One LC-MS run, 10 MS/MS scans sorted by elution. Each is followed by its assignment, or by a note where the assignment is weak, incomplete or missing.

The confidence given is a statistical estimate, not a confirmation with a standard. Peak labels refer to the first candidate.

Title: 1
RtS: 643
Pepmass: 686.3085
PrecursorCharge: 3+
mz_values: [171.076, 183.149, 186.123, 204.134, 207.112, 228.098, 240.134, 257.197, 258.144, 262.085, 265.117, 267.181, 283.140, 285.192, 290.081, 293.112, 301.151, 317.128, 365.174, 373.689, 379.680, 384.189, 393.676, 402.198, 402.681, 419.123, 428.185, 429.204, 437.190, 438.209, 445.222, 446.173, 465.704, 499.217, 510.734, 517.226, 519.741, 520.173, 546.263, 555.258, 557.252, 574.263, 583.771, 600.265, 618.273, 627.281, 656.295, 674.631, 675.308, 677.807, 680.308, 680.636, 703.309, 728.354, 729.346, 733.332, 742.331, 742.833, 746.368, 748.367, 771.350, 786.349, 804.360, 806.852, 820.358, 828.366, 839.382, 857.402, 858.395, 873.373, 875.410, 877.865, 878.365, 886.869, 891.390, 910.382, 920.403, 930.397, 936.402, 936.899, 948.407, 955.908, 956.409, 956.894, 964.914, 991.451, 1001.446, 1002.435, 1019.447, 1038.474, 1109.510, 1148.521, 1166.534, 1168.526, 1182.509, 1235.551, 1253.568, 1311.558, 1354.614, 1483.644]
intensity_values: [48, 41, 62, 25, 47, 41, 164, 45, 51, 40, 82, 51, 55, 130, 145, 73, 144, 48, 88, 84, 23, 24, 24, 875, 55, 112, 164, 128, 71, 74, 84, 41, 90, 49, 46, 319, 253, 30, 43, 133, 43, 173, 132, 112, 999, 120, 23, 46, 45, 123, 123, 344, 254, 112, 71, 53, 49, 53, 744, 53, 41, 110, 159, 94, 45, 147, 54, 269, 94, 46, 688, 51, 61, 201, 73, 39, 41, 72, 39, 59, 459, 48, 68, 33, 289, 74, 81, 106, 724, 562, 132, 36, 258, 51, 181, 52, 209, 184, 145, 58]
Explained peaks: 204.134 = y2, 301.151 = y3, 402.198 = y4, 517.226 = y5, 618.273 = y6, 746.368 = y7, 373.689 = y7++, 875.410 = y8, 438.209 = y8++, 1038.474 = y9, 519.741 = y9++, 1109.510 = y10, 555.258 = y10++, 1166.534 = y11, 583.771 = y11++, 1253.568 = y12, 627.281 = y12++, 1354.614 = y13, 677.807 = y13++, 1483.644 = y14, 742.331 = y14++, 806.852 = y15++, 886.869 = y16++, 936.402 = y17++, 964.914 = y18++, 186.123 = b2, 285.192 = b3, 445.222 = b4, 574.263 = b5, 703.309 = b6, 804.360 = b7, 402.681 = b7++, 891.390 = b8, 948.407 = b9, 1019.447 = b10, 1182.509 = b11, 1311.558 = b12, 828.366 = b15++, 955.908 = b18++, 283.140 = y3-H2O, 384.189 = y4-H2O, 499.217 = y5-H2O, 600.265 = y6-H2O, 728.354 = y7-H2O, 729.346 = y7-NH3, 365.174 = y7-NH3++, 857.402 = y8-H2O, 429.204 = y8-H2O++, 510.734 = y9-H2O++, 1148.521 = y11-H2O, 1235.551 = y12-H2O, 733.332 = y14-H2O++, 877.865 = y16-H2O++, 956.409 = y18-NH3++, 267.181 = b3-H2O, 786.349 = b7-H2O, 393.676 = b7-H2O++, 873.373 = b8-H2O, 437.190 = b8-H2O++, 930.397 = b9-H2O, 465.704 = b9-H2O++, 257.197 = a3, 991.451 = a10, 680.308 = parent-H2O+++, 680.636 = parent-NH3+++, 240.134 = int EK-H2O, 258.144 = int EK, 262.085 = int C[+57.0215]E-CO, 265.117 = int YE-CO, 290.081 = int C[+57.0215]E, 293.112 = int YE, 317.128 = int GVC[+57.0215], 419.123 = int C[+57.0215]EE, 446.173 = int GVC[+57.0215]E, 520.173 = int C[+57.0215]EET, 742.833 = y14++ iso1, 878.365 = y16-H2O++ iso1, 936.899 = y17++ iso1
Call: KGVC[+57.0215]EETSGAYEKTDTD[-18.0106]GK
ID confidence: 90%

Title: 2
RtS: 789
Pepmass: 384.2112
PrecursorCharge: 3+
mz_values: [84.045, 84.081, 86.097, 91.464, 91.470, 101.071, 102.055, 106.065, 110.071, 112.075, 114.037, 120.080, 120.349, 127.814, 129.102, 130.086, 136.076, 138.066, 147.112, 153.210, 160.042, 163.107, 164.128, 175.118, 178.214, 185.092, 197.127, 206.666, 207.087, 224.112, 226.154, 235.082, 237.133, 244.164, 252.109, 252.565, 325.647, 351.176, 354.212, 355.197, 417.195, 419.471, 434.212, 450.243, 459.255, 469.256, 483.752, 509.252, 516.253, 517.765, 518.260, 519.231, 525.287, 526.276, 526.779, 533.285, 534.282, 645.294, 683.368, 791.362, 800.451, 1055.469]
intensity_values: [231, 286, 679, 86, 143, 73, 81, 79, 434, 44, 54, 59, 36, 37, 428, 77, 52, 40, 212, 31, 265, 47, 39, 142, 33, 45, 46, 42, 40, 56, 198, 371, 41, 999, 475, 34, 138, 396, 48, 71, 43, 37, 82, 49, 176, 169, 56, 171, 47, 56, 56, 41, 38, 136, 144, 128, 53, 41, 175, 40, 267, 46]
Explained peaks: 147.112 = y1, 244.164 = y2, 459.255 = y4, 800.451 = y7, 469.256 = y8++, 526.276 = y9++, 351.176 = b3, 450.243 = b4, 129.102 = y1-H2O, 130.086 = y1-NH3, 226.154 = y2-H2O, 354.212 = y3-H2O, 355.197 = y3-NH3, 683.368 = y6-H2O, 517.765 = y9-NH3++, 224.112 = int NH-CO, 237.133 = int HV, 252.109 = int NH, 84.045 = immonium Q-NH3, 84.081 = immonium K-NH3, 86.097 = immonium L/I, 101.071 = immonium Q, 110.071 = immonium H, 526.779 = y9++ iso1
Call: VNHVT[+27.9949]LSQPK
ID confidence: 70%
Also possible: VNHVTLS[+27.9949]QPK (5%)

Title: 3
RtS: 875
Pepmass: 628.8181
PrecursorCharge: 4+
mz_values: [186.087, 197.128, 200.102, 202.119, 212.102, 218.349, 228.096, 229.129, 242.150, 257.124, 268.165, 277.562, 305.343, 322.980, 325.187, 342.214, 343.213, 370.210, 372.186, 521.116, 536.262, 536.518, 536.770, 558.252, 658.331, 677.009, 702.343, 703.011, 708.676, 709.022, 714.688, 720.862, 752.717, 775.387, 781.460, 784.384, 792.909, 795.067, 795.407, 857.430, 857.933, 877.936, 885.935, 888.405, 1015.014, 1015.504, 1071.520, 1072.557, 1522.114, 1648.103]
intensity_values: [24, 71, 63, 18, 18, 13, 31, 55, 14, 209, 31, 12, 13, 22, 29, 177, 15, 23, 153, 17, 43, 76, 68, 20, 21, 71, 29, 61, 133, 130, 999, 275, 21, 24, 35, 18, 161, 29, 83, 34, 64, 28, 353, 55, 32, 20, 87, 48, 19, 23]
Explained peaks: nothing assigned
Call: no reliable match

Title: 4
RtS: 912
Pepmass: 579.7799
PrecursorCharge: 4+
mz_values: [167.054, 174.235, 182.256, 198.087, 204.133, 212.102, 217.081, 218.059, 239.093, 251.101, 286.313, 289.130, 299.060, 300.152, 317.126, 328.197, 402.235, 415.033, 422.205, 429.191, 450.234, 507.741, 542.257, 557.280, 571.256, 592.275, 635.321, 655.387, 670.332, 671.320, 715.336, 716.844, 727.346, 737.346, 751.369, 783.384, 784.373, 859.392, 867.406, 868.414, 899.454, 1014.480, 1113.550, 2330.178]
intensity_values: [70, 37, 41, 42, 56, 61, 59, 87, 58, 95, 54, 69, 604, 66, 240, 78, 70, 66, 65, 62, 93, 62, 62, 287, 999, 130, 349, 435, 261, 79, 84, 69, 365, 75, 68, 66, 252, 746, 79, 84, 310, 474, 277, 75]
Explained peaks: 204.133 = y2, 402.235 = y4, 655.387 = y6, 328.197 = y6++, 899.454 = y8, 450.234 = y8++, 1014.480 = y9, 507.741 = y9++, 1113.550 = y10, 557.280 = y10++, 635.321 = y12++, 715.336 = y13++, 571.256 = b5, 670.332 = b6, 727.346 = b7, 784.373 = b8, 867.406 = b9-H2O, 592.275 = b12-H2O++, 218.059 = int C[+57.0215]G, 317.126 = int C[+57.0215]GV, 868.414 = b9-H2O iso1
Call: NRQGDVGGTC[+57.0215]GVVDDEPRPTGK via the M+2 peak
ID confidence: 99%

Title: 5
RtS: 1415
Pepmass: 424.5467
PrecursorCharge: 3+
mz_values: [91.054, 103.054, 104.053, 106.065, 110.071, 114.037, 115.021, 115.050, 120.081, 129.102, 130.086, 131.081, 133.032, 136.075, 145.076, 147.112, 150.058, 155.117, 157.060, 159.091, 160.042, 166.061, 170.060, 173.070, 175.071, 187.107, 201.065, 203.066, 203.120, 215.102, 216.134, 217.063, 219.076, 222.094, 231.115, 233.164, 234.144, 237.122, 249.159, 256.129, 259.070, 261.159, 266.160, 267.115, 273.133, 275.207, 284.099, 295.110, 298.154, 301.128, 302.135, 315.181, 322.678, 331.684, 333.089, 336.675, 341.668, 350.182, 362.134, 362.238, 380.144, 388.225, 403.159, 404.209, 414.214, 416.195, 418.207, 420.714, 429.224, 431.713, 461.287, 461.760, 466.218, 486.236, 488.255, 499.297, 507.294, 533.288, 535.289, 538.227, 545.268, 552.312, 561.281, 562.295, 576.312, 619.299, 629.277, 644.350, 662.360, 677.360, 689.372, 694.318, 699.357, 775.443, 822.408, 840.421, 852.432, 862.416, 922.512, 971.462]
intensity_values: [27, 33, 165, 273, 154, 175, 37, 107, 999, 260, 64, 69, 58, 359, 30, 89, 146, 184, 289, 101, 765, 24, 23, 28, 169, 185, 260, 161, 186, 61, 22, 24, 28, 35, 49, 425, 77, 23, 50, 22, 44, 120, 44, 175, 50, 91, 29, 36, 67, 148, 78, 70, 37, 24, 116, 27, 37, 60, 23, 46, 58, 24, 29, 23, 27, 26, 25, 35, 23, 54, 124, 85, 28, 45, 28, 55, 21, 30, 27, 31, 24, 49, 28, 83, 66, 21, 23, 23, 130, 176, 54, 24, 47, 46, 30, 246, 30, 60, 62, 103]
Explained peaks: 147.112 = y1, 234.144 = y2, 362.238 = y3, 461.760 = y8++, 535.289 = y9++, 203.066 = b2, 129.102 = y1-H2O, 130.086 = y1-NH3, 216.134 = y2-H2O, 175.071 = a2, 120.081 = immonium F
Call: SDFQDIFGKSK
ID confidence: 55%

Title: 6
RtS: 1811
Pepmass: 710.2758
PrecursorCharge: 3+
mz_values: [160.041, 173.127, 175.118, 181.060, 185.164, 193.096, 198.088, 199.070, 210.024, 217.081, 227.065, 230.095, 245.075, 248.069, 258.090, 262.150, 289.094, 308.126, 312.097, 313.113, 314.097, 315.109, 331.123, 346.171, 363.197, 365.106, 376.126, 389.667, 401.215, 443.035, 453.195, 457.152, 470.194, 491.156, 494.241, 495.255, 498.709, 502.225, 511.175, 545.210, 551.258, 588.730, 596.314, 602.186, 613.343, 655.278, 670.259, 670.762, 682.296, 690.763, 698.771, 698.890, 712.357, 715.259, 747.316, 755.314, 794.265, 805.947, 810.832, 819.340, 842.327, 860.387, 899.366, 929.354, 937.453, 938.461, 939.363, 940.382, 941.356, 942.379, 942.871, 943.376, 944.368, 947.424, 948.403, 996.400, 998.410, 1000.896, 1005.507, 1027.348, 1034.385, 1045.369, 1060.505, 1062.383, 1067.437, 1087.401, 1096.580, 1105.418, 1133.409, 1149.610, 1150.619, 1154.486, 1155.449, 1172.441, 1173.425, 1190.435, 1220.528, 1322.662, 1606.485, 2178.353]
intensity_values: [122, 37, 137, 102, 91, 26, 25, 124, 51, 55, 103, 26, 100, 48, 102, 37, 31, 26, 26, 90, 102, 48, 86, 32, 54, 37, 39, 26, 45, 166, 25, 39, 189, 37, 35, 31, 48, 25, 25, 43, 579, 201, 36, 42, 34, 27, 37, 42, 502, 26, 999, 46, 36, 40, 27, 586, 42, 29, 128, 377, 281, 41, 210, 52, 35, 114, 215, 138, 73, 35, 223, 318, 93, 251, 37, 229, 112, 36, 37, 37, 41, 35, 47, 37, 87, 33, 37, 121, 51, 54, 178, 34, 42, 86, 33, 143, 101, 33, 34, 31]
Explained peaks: nothing assigned
Call: not identified

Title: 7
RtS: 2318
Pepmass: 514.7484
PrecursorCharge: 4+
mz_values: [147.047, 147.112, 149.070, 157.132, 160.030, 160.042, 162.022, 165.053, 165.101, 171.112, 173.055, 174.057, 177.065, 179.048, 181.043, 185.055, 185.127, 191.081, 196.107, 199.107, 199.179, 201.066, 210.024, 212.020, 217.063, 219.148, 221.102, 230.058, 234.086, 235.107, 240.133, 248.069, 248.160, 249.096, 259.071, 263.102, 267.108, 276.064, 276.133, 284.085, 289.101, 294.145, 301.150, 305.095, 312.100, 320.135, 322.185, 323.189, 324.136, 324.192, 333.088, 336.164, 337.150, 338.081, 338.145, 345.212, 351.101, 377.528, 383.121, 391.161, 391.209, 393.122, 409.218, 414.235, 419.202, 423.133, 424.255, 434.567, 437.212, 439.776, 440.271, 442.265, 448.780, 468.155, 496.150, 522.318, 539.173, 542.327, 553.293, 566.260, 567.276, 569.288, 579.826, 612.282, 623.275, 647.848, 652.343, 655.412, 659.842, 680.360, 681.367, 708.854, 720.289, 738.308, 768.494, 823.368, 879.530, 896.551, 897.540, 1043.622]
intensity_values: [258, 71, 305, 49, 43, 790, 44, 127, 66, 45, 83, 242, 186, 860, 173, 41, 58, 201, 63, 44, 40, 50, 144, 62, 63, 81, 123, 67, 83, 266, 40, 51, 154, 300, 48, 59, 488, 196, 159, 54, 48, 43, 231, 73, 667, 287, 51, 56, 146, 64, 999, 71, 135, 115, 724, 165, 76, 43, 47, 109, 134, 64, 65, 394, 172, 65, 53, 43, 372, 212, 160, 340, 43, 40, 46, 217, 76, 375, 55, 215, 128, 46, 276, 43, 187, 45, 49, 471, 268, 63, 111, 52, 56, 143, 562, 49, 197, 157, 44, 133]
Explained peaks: 147.112 = y1, 301.150 = y3, 414.235 = y4, 542.327 = y5, 655.412 = y6, 768.494 = y7, 896.551 = y8, 448.780 = y8++, 1043.622 = y9, 522.318 = y9++, 579.826 = y10++, 659.842 = y11++, 267.108 = b2, 338.145 = b3, 437.212 = b4, 566.260 = b5, 623.275 = b6, 738.308 = b7, 199.107 = y4-NH3++, 879.530 = y8-NH3, 439.776 = y8-H2O++, 440.271 = y8-NH3++, 249.096 = b2-H2O, 320.135 = b3-H2O, 419.202 = b4-H2O, 720.289 = b7-H2O, 409.218 = a4, 171.112 = int AV, 173.055 = int GD, 235.107 = int DF-CO, 248.069 = int DC[+57.0215]-CO, 263.102 = int DF, 276.064 = int DC[+57.0215], 276.133 = int FQ, 391.161 = int DFQ, 423.133 = int C[+57.0215]DF
Call: EHAVEGDC[+57.0215]DFQLLKLD[-18.0106]GK
ID confidence: 85%

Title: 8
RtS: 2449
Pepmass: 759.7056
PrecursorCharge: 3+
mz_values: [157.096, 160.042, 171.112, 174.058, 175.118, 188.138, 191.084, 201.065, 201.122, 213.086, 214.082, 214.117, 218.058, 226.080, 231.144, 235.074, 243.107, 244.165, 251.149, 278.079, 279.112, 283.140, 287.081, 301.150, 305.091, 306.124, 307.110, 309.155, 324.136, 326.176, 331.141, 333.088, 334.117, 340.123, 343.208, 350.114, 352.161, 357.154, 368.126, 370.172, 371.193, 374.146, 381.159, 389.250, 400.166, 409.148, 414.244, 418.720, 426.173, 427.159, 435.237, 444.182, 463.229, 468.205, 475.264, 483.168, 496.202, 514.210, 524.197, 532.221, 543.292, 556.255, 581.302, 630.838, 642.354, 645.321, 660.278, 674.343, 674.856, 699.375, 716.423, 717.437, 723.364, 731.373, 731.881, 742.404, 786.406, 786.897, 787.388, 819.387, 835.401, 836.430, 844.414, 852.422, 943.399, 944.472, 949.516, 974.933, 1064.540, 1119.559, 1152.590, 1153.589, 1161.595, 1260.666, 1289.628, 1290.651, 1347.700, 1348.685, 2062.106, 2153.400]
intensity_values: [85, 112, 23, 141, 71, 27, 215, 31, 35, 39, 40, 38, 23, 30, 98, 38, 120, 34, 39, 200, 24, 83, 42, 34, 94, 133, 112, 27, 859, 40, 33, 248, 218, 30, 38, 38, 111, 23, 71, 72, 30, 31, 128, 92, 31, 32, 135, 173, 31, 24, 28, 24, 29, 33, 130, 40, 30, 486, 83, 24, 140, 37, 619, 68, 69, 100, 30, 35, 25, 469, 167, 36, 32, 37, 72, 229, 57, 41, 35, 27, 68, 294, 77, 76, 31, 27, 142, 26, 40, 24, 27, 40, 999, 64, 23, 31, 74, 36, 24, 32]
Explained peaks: 175.118 = y1, 343.208 = y3, 414.244 = y4, 543.292 = y5, 642.354 = y6, 699.375 = y7, 836.430 = y8, 418.720 = y8++, 949.516 = y9, 475.264 = y9++, 1064.540 = y10, 1161.595 = y11, 581.302 = y11++, 1260.666 = y12, 630.838 = y12++, 1347.700 = y13, 731.373 = y14++, 852.422 = y16++, 157.096 = b1, 214.117 = b2, 374.146 = b3, 556.255 = b5-H2O, 201.122 = int SL, 213.086 = int PD, 218.058 = int GC[+57.0215], 243.107 = int NQ, 251.149 = int IH, 283.140 = int NSV-H2O, 287.081 = int GC[+57.0215]S-H2O, 301.150 = int NSV, 305.091 = int GC[+57.0215]S, 444.182 = int NQNS, 463.229 = int PDIH
Call: [+43.0058]-LGC[+57.0215]SLNQNSVPDIHGVEAPAR
ID confidence: 85%

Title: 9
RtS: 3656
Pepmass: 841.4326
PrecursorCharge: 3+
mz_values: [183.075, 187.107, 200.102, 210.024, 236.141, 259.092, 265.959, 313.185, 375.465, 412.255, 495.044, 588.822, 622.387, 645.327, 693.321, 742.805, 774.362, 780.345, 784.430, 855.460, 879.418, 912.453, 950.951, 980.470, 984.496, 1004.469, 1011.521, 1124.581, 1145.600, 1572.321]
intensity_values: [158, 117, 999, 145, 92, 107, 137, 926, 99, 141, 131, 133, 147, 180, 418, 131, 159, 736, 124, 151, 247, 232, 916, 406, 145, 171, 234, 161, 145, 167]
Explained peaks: 693.321 = y7, 780.345 = y8, 879.418 = y9, 980.470 = y10, 950.951 = y18++, 200.102 = b2, 313.185 = b3, 412.255 = b4, 622.387 = b6, 183.075 = b2-NH3, 187.107 = int VS
Call: AQLVPLPPSTYVEFTVSGTDCVAK
ID confidence: 90%

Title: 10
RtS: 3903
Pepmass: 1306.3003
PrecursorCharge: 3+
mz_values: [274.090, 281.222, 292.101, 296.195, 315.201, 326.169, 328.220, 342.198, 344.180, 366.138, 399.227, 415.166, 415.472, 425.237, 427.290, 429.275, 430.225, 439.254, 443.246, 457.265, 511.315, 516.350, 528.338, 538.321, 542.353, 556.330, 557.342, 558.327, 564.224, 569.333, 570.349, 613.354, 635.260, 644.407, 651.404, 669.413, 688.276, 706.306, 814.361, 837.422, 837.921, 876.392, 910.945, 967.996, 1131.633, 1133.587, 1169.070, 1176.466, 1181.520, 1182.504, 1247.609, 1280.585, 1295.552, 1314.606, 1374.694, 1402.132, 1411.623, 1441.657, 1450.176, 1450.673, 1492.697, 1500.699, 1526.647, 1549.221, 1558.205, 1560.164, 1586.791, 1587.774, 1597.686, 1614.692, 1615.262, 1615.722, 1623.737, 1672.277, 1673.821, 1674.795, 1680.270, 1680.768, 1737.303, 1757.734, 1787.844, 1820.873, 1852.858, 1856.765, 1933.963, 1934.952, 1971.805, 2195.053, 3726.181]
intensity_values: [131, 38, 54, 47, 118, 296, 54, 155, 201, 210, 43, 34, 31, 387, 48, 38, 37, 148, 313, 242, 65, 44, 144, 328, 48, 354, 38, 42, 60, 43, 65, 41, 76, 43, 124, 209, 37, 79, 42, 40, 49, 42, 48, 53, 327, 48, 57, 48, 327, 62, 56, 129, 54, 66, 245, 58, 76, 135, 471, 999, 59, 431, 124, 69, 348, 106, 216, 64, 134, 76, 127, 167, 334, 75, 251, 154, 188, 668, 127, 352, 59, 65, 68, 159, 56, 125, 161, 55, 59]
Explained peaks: 516.350 = y4, 644.407 = y6, 1131.633 = y10, 1374.694 = y12, 1586.791 = y14, 1673.821 = y15, 837.422 = y15++, 1820.873 = y16, 910.945 = y16++, 1933.963 = y17, 1314.606 = y23++, 1450.176 = y26++, 1500.699 = y27++, 1558.205 = y28++, 1623.737 = y29++, 1680.270 = y30++, 342.198 = b3, 443.246 = b4, 556.330 = b5, 669.413 = b6, 1852.858 = b17, 570.349 = y5-NH3, 1441.657 = y26-NH3++, 1549.221 = y28-H2O++, 425.237 = b4-H2O, 538.321 = b5-H2O, 651.404 = b6-H2O, 528.338 = a5, 326.169 = int IET-H2O, 328.220 = int TLL, 344.180 = int IET, 457.265 = int IETL, 564.224 = int PSSYE, 635.260 = int PSSYEA, 837.921 = y15++ iso1, 1450.673 = y26++ iso1, 1680.768 = y30++ iso1, 1934.952 = y17 iso1
Call: VIETLLMDTPSSYEAAMELFSPDQDMREAGAQLKK via the M+2 peak
ID confidence: 99%

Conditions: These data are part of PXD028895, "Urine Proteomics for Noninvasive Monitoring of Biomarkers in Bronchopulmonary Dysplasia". The sample is from Homo sapiens. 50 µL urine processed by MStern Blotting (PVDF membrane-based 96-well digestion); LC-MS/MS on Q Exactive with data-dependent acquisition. Sample details: material: urine; time: within 72 hours of birth; extract: MStern Blotting tryptic digest. Protease for the digest: trypsin. The peptide ions were fragmented by HCD; the mass spectrometer was Q Exactive.